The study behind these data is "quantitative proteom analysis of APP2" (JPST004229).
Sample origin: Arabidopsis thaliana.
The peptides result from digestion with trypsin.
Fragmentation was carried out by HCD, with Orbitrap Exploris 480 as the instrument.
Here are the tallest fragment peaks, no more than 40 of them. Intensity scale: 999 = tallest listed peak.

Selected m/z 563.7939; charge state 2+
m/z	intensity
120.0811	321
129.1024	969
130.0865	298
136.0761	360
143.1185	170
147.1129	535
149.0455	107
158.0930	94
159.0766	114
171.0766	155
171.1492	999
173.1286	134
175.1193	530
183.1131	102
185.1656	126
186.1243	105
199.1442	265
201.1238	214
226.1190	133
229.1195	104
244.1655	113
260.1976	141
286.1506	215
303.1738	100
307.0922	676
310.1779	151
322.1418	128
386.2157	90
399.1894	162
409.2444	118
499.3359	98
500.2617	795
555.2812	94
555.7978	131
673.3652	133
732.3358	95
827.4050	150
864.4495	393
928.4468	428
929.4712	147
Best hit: VVTGM[Oxidation]DVVYK (near certain)
Mods: oxidation on M5 | Explained intensity: 47% | Bond coverage: 5 of 9 | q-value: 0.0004 | Taxon: Arabidopsis thaliana | Observed mass: 1125.573 Da
Ions assigned: y1-H2O (129.1024) | y1-NH3 (130.0865) | immonium Y (136.0761) | y1 (147.1129) | a2 (171.1492) | b2 (199.1442) | y2 (310.1779) | y3 (409.2444) | precursor-NH3++ (555.2812) | y7 (827.4050) | y8-CH4SO (864.4495) | y8 (928.4468)